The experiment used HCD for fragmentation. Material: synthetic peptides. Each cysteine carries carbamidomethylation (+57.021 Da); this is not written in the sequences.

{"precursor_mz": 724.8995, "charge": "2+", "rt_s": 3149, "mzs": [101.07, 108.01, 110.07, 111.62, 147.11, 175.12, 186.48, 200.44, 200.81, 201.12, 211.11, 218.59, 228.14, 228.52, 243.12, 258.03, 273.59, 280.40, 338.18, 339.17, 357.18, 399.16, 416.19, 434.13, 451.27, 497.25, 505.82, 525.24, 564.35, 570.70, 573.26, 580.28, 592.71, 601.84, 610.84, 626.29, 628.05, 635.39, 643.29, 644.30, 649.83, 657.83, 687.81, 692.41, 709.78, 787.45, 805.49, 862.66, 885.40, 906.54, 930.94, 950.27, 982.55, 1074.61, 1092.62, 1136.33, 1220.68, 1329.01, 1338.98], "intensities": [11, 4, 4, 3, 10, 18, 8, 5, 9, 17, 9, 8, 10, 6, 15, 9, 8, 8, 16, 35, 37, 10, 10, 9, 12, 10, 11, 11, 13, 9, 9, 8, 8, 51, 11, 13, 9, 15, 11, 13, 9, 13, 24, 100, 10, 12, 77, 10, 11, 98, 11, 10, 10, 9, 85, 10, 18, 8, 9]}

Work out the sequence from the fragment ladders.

Precursor (2+) at m/z 724.8995: neutral mass 1447.784 Da.

y ions in order from the C-terminus, measured from water plus a proton (19.018):
y1 175.12: +156.10 = R
y2 338.18: +163.06 = Y
y3 451.27: +113.09 = L/I
y5 635.39: +184.12 = possibly A + L/I (order not shown)
y6 692.41: +57.02 = G
y7 805.49: +113.08 = L/I
y8 906.54: +101.05 = T
y9 1092.62: +186.08 = W
y10 1220.68: +128.06 = Q
Delta mass, final y ion to intact peptide (MH+): 228.11 = possibly D + L/I, or E + V, or M + P (order not shown)

The b-ion series, read from the N-terminus, with a start of 1.007 (one proton):
b 357.18: +356.17 = an unread stretch
b 644.30: +287.12 = possibly T + W (order not shown)

That gives <gap 228.11>QWTLG<gap 184.12>LYR; these steps do not settle the rest. I and L are not distinguished.

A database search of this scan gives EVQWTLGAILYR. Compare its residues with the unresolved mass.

- EV: calculated 228.111, observed 228.11
- AI: calculated 184.121, observed 184.12
Total: 1447.782 Da calculated, 1447.784 Da from the precursor.

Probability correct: 99%
What each peak is: y1 (175.12) | y2 (338.18) | y3 (451.27) | y5 (635.39) | y6 (692.41) | y7 (805.49) | y8 (906.54) | y9 (1092.62) | y10 (1220.68) | y10 2+ (610.84) | b3 (357.18) | b5 (644.30) | y9-H2O (1074.61) | y10-H2O 2+ (601.84) | b2-H2O (211.11) | b3-H2O (339.17) | b4-H2O (525.24) | b5-H2O (626.29) | a2 (201.12) | int VQ (228.14) | int QWT (416.19) | immonium Q (101.07)